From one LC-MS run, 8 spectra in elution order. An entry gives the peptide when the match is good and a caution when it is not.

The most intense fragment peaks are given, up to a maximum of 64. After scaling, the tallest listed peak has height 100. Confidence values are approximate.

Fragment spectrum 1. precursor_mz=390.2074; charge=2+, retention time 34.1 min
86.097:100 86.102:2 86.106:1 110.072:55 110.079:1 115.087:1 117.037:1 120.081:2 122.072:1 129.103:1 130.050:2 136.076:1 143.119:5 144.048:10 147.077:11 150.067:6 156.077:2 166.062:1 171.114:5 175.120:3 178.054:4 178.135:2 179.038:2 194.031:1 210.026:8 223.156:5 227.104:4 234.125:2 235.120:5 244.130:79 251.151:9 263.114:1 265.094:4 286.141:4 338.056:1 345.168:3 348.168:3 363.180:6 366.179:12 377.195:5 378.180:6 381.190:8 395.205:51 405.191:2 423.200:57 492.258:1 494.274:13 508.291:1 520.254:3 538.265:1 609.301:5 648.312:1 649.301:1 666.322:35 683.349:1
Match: IGDLHPQ
Posterior probability: 0.99
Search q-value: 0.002 | Termini: one end was not made by the enzyme | Order not shown by the fragments: none
Peaks accounted for:
86.097 100 imm. L/I
86.102 2 ?
86.106 1 ?
110.072 55 imm. H
110.079 1 ?
115.087 1 ?
117.037 1 ?
120.081 2 ?
122.072 1 ?
129.103 1 ?
130.050 2 y1-NH3
136.076 1 ?
143.119 5 a2
144.048 10 ?
147.077 11 y1
150.067 6 ?
156.077 2 ?
166.062 1 ?
171.114 5 b2
175.120 3 ?
178.054 4 ?
178.135 2 ?
179.038 2 ?
194.031 1 ?
210.026 8 ?
223.156 5 int LH-CO
227.104 4 y2-NH3
234.125 2 ?
235.120 5 int HP
244.130 79 y2
251.151 9 int LH
263.114 1 ?
265.094 4 ?
286.141 4 b3
338.056 1 ?
345.168 3 ?
348.168 3 ?
363.180 6 y3-H2O
366.179 12 int DLH
377.195 5 ?
378.180 6 ?
381.190 8 y3
395.205 51 ?
405.191 2 ?
423.200 57 int GDLH
492.258 1 ?
494.274 13 y4
508.291 1 ?
520.254 3 ?
538.265 1 ?
609.301 5 y5
648.312 1 y6-H2O
649.301 1 y6-NH3
666.322 35 y6
683.349 1 ?

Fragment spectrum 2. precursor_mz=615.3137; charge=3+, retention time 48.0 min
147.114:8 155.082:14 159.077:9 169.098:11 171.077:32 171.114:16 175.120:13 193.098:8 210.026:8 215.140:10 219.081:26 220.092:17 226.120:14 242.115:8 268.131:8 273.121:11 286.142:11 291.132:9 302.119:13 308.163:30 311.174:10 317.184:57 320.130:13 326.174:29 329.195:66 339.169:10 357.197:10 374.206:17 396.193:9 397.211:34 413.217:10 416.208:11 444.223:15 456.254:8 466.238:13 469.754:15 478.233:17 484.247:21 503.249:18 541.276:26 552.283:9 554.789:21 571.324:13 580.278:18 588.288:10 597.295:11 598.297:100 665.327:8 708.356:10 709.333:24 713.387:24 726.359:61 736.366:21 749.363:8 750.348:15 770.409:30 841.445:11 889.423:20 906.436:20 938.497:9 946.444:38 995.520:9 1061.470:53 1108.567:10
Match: VGPP[Oxidation]GP[Oxidation]AGAP[Oxidation]GPAGPLGEP[Oxidation]GK
Posterior probability: 0.35
Next best: VGP[Oxidation]P[Oxidation]GPAGAP[Oxidation]GPAGPLGEP[Oxidation]GK [0.35]
These differ only in where the modification sits.
Peaks accounted for (first sequence):
147.114 8 y1
155.082 14 ?
159.077 9 ?
169.098 11 ?
171.077 32 ?
171.114 16 ?
175.120 13 ?
193.098 8 ?
210.026 8 ?
215.140 10 ?
219.081 26 ?
220.092 17 ?
226.120 14 int GPA
242.115 8 int GP[Oxidation]A
268.131 8 int GPP[Oxidation]
273.121 11 ?
286.142 11 ?
291.132 9 ?
302.119 13 ?
308.163 30 ?
311.174 10 ?
317.184 57 y3
320.130 13 ?
326.174 29 ?
329.195 66 ?
339.169 10 int AP[Oxidation]GP
357.197 10 y7++
374.206 17 ?
396.193 9 ?
397.211 34 int PLGE
413.217 10 ?
416.208 11 ?
444.223 15 ?
456.254 8 ?
466.238 13 ?
469.754 15 y10++
478.233 17 ?
484.247 21 ?
503.249 18 y5
541.276 26 ?
552.283 9 ?
554.789 21 y12++
571.324 13 ?
580.278 18 ?
588.288 10 ?
597.295 11 ?
598.297 100 ?
665.327 8 b8
708.356 10 ?
709.333 24 ?
713.387 24 y7
726.359 61 ?
736.366 21 b9
749.363 8 ?
750.348 15 ?
770.409 30 y8
841.445 11 y9
889.423 20 ?
906.436 20 b11
938.497 9 y10
946.444 38 ?
995.520 9 y11
1061.470 53 ?
1108.567 10 y12

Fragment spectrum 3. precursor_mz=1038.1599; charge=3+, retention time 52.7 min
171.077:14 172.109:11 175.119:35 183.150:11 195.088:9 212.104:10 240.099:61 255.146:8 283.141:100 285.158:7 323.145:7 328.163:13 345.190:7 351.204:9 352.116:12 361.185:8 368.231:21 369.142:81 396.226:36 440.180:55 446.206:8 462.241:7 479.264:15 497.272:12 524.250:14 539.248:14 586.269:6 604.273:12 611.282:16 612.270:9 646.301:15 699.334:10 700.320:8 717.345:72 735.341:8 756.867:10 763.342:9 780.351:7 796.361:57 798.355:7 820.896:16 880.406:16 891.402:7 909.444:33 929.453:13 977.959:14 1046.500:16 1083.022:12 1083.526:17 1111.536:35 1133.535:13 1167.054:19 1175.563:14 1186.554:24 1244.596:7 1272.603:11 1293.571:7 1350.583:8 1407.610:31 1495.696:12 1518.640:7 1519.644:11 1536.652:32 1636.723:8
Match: GDEGPIGHQGPIGQEGAP[Oxidation]GRP[Oxidation]GSP[Oxidation]GLP[Oxidation]GMP[Oxidation]GR
Posterior probability: 0.35
Peaks accounted for:
171.077 14 ?
172.109 11 ?
175.119 35 y1
183.150 11 ?
195.088 9 ?
212.104 10 ?
240.099 61 ?
255.146 8 ?
283.141 100 int QGP
285.158 7 ?
323.145 7 int GHQ
328.163 13 y3-NH3
345.190 7 y3
351.204 9 ?
352.116 12 ?
361.185 8 ?
368.231 21 ?
369.142 81 ?
396.226 36 int QGPI
440.180 55 ?
446.206 8 b9++
462.241 7 ?
479.264 15 ?
497.272 12 ?
524.250 14 ?
539.248 14 ?
586.269 6 ?
604.273 12 ?
611.282 16 ?
612.270 9 ?
646.301 15 y6
699.334 10 ?
700.320 8 ?
717.345 72 ?
735.341 8 a8
756.867 10 y15++
763.342 9 b8
780.351 7 ?
796.361 57 ?
798.355 7 ?
820.896 16 y17++
880.406 16 ?
891.402 7 b9
909.444 33 ?
929.453 13 y9
977.959 14 y20++
1046.500 16 ?
1083.022 12 y22++
1083.526 17 y22++ isotope
1111.536 35 y23++
1133.535 13 ?
1167.054 19 y24-NH3++
1175.563 14 y24++
1186.554 24 y12
1244.596 7 ?
1272.603 11 y26++
1293.571 7 ?
1350.583 8 ?
1407.610 31 ?
1495.696 12 y15-NH3
1518.640 7 ?
1519.644 11 ?
1536.652 32 ?
1636.723 8 ?

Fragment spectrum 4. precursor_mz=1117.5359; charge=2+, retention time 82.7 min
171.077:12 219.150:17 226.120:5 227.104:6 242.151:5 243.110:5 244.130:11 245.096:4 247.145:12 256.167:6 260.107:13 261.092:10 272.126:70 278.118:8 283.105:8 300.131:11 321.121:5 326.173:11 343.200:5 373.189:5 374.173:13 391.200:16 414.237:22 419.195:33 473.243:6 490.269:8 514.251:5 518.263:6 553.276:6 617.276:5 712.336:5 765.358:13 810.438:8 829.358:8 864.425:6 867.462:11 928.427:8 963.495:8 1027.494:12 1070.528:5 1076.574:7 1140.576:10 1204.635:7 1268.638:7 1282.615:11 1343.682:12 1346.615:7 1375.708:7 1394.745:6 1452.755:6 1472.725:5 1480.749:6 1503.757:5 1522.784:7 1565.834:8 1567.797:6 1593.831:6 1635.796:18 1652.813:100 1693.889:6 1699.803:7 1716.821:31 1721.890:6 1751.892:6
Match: GDVFVPM[Oxidation]ESRPDVVLQGNQM
Posterior probability: 0.45
Next best: GDVFVP[Oxidation]MESRPDVVLQGNQM [0.40]
These differ only in where the modification sits.
Peaks accounted for (first sequence):
171.077 12 ?
219.150 17 ?
226.120 5 ?
227.104 6 ?
242.151 5 ?
243.110 5 ?
244.130 11 a3
245.096 4 ?
247.145 12 ?
256.167 6 ?
260.107 13 y2-H2O
261.092 10 y2-NH3
272.126 70 b3
278.118 8 y2
283.105 8 ?
300.131 11 int QGN
321.121 5 ?
326.173 11 ?
343.200 5 ?
373.189 5 ?
374.173 13 ?
391.200 16 a4
414.237 22 ?
419.195 33 b4
473.243 6 ?
490.269 8 a5
514.251 5 ?
518.263 6 b5
553.276 6 ?
617.276 5 int PM[Oxidation]ESR
712.336 5 ?
765.358 13 ?
810.438 8 ?
829.358 8 ?
864.425 6 ?
867.462 11 ?
928.427 8 ?
963.495 8 ?
1027.494 12 ?
1070.528 5 b10-CH4SO
1076.574 7 ?
1140.576 10 ?
1204.635 7 ?
1268.638 7 ?
1282.615 11 b12-CH4SO
1343.682 12 y12
1346.615 7 b12
1375.708 7 ?
1394.745 6 ?
1452.755 6 ?
1472.725 5 y13
1480.749 6 b14-CH4SO
1503.757 5 ?
1522.784 7 ?
1565.834 8 ?
1567.797 6 ?
1593.831 6 b15-CH4SO
1635.796 18 ?
1652.813 100 y15-CH4SO
1693.889 6 ?
1699.803 7 y15-NH3
1716.821 31 y15
1721.890 6 b16-CH4SO
1751.892 6 y16-CH4SO

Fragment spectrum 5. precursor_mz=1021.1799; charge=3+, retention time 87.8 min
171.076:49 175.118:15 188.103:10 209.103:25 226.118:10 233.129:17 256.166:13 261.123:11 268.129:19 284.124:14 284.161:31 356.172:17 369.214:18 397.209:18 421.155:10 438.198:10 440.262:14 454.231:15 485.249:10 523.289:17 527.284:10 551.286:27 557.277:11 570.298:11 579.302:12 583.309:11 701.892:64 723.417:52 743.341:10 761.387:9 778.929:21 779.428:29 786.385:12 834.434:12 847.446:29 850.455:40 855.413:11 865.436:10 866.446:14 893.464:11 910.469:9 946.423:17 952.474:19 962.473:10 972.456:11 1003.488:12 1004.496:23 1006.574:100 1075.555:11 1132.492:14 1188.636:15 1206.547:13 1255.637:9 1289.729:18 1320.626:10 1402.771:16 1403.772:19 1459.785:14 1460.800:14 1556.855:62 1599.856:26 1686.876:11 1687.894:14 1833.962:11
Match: GEP[Oxidation]GLLC[Carbamidomethyl]TQC[Carbamidomethyl]PYIPGP[Oxidation]P[Oxidation]GLP[Oxidation]GLP[Oxidation]GLHGVK
Posterior probability: 0.30
Peaks accounted for:
171.076 49 ?
175.118 15 ?
188.103 10 ?
209.103 25 ?
226.118 10 ?
233.129 17 ?
256.166 13 ?
261.123 11 ?
268.129 19 int PGP[Oxidation]
284.124 14 int GP[Oxidation]P[Oxidation]
284.161 31 int P[Oxidation]GL
356.172 17 ?
369.214 18 ?
397.209 18 int P[Oxidation]P[Oxidation]GL
421.155 10 int C[Carbamidomethyl]PY
438.198 10 int PGP[Oxidation]P[Oxidation]G
440.262 14 y4
454.231 15 int P[Oxidation]GLP[Oxidation]G
485.249 10 ?
523.289 17 ?
527.284 10 ?
551.286 27 int PGP[Oxidation]P[Oxidation]GL
557.277 11 int P[Oxidation]GLLC[Carbamidomethyl]
570.298 11 ?
579.302 12 ?
583.309 11 b6
701.892 64 y14++
723.417 52 y7
743.341 10 b7
761.387 9 ?
778.929 21 y16++
779.428 29 y16++ isotope
786.385 12 ?
834.434 12 ?
847.446 29 ?
850.455 40 ?
855.413 11 ?
865.436 10 ?
866.446 14 ?
893.464 11 ?
910.469 9 ?
946.423 17 ?
952.474 19 ?
962.473 10 ?
972.456 11 b9
1003.488 12 ?
1004.496 23 ?
1006.574 100 y10
1075.555 11 ?
1132.492 14 b10
1188.636 15 ?
1206.547 13 ?
1255.637 9 ?
1289.729 18 y13
1320.626 10 ?
1402.771 16 y14
1403.772 19 y14 isotope
1459.785 14 y15
1460.800 14 y15 isotope
1556.855 62 y16
1599.856 26 ?
1686.876 11 ?
1687.894 14 ?
1833.962 11 ?

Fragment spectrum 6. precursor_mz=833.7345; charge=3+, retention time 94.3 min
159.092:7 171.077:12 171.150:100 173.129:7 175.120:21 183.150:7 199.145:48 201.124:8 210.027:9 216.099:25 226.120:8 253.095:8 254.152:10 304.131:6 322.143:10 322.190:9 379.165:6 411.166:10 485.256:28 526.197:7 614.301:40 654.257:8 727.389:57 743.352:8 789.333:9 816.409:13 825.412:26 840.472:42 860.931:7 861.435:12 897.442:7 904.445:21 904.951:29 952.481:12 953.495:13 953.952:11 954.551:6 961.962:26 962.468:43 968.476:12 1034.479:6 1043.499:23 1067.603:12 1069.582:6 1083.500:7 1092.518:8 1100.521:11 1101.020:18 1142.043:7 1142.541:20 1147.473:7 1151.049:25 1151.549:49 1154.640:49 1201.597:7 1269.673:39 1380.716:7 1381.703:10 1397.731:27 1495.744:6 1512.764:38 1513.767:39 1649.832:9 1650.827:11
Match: VVTNYN[Deamidated]SAHDQN[Deamidated]SNLLIEYFR
Posterior probability: 0.95
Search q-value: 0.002 | Order not shown by the fragments: N14-L15
Peaks accounted for:
159.092 7 ?
171.077 12 ?
171.150 100 a2
173.129 7 int VT-CO
175.120 21 y1
183.150 7 ?
199.145 48 b2
201.124 8 int VT
210.027 9 ?
216.099 25 int TN
226.120 8 ?
253.095 8 int HD
254.152 10 ?
304.131 6 ?
322.143 10 ?
322.190 9 y2
379.165 6 int TNY
411.166 10 int N[Deamidated]SAH
485.256 28 y3
526.197 7 ?
614.301 40 y4
654.257 8 ?
727.389 57 y5
743.352 8 ?
789.333 9 ?
816.409 13 y13-H2O++
825.412 26 y13++
840.472 42 y6
860.931 7 y14++
861.435 12 y14++ isotope
897.442 7 ?
904.445 21 y15++
904.951 29 y15++ isotope
952.481 12 ?
953.495 13 ?
953.952 11 ?
954.551 6 ?
961.962 26 y16++
962.468 43 y16++ isotope
968.476 12 ?
1034.479 6 y17-H2O++
1043.499 23 y17++
1067.603 12 y8
1069.582 6 ?
1083.500 7 ?
1092.518 8 ?
1100.521 11 y18++
1101.020 18 y18++ isotope
1142.043 7 y19-H2O++
1142.541 20 y19-NH3++
1147.473 7 ?
1151.049 25 y19++
1151.549 49 y19++ isotope
1154.640 49 y9
1201.597 7 ?
1269.673 39 y10
1380.716 7 y11-NH3
1381.703 10 ?
1397.731 27 y11
1495.744 6 y12-NH3
1512.764 38 y12
1513.767 39 y12 isotope
1649.832 9 y13
1650.827 11 y13 isotope

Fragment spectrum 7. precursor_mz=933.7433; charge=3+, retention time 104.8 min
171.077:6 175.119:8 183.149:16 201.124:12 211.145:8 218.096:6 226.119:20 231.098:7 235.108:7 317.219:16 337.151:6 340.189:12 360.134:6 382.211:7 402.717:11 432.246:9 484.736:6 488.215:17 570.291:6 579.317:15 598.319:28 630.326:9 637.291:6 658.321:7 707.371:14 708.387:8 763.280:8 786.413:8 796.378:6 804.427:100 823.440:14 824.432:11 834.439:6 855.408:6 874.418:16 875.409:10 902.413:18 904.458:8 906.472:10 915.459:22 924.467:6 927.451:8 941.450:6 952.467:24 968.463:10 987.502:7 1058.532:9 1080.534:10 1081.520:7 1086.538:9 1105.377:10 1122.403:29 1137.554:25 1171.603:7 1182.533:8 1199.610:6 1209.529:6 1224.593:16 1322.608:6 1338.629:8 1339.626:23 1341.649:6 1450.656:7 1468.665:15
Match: N[Deamidated]MNC[Carbamidomethyl]IEMGGNPLENSGFEPGAFDGLK
Posterior probability: 0.35
Next best: NMN[Deamidated]C[Carbamidomethyl]IEMGGNPLENSGFEPGAFDGLK [0.25]; NMNC[Carbamidomethyl]IEMGGN[Deamidated]PLENSGFEPGAFDGLK [0.15]
These differ only in where the modification sits.
Peaks accounted for (first sequence):
171.077 6 ?
175.119 8 ?
183.149 16 ?
201.124 12 ?
211.145 8 ?
218.096 6 ?
226.119 20 int PGA
231.098 7 ?
235.108 7 ?
317.219 16 y3
337.151 6 ?
340.189 12 int PLE
360.134 6 int MGGN
382.211 7 int GNPL
402.717 11 y8++
432.246 9 y4
484.736 6 ?
488.215 17 int PGAFD
570.291 6 ?
579.317 15 y5
598.319 28 ?
630.326 9 ?
637.291 6 ?
658.321 7 ?
707.371 14 y7
708.387 8 ?
763.280 8 b6
786.413 8 y8-H2O
796.378 6 ?
804.427 100 y8
823.440 14 ?
824.432 11 ?
834.439 6 ?
855.408 6 ?
874.418 16 ?
875.409 10 ?
902.413 18 ?
904.458 8 ?
906.472 10 ?
915.459 22 y9-H2O
924.467 6 ?
927.451 8 ?
941.450 6 ?
952.467 24 ?
968.463 10 ?
987.502 7 ?
1058.532 9 ?
1080.534 10 y10
1081.520 7 ?
1086.538 9 ?
1105.377 10 b10-NH3
1122.403 29 b10
1137.554 25 y11
1171.603 7 ?
1182.533 8 ?
1199.610 6 ?
1209.529 6 ?
1224.593 16 y12
1322.608 6 ?
1338.629 8 y13
1339.626 23 ?
1341.649 6 ?
1450.656 7 y14-NH3
1468.665 15 ?

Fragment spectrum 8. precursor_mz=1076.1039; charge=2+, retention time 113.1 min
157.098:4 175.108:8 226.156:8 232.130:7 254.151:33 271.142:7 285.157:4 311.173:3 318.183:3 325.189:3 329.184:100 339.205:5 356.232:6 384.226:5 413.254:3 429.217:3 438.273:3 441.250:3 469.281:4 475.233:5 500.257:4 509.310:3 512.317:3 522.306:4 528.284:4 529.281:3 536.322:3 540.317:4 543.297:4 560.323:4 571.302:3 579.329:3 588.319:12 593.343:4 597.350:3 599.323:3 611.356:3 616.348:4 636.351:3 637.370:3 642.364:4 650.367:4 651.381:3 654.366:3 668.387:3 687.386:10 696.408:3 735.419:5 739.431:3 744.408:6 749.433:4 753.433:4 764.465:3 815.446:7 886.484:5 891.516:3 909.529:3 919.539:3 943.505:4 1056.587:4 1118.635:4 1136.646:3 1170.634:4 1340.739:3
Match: AAQFGLVGAAGLGGLGVGGLGVPGVG
Posterior probability: 0.99
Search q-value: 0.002 | Termini: one end was not made by the enzyme | Order not shown by the fragments: A1-Q3, F4-G5, L15-G16, V17-V22, V25-G26
Peaks accounted for:
157.098 4 y2-H2O
175.108 8 y2
226.156 8 ?
232.130 7 y3
254.151 33 int GVP
271.142 7 b3
285.157 4 int GLGG
311.173 3 y4-H2O
318.183 3 int FGL
325.189 3 ?
329.184 100 y4
339.205 5 ?
356.232 6 ?
384.226 5 ?
413.254 3 ?
429.217 3 ?
438.273 3 ?
441.250 3 ?
469.281 4 ?
475.233 5 b5
500.257 4 ?
509.310 3 ?
512.317 3 ?
522.306 4 ?
528.284 4 ?
529.281 3 ?
536.322 3 ?
540.317 4 ?
543.297 4 ?
560.323 4 a6
571.302 3 ?
579.329 3 ?
588.319 12 b6
593.343 4 ?
597.350 3 ?
599.323 3 ?
611.356 3 ?
616.348 4 ?
636.351 3 ?
637.370 3 ?
642.364 4 ?
650.367 4 ?
651.381 3 ?
654.366 3 ?
668.387 3 ?
687.386 10 b7
696.408 3 ?
735.419 5 ?
739.431 3 ?
744.408 6 b8
749.433 4 ?
753.433 4 ?
764.465 3 ?
815.446 7 b9
886.484 5 b10
891.516 3 ?
909.529 3 ?
919.539 3 ?
943.505 4 b11
1056.587 4 b12
1118.635 4 ?
1136.646 3 ?
1170.634 4 b14
1340.739 3 b16

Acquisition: The sample was sourced from Homo sapiens. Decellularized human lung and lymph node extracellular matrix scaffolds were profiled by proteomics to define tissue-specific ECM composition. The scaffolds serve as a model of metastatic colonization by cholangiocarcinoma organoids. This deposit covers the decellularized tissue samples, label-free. Sample details: material: decellularized lung tissue. Proteins were digested with trypsin. The mass spectrometer used was Orbitrap Fusion Lumos, with HCD as the fragmentation method.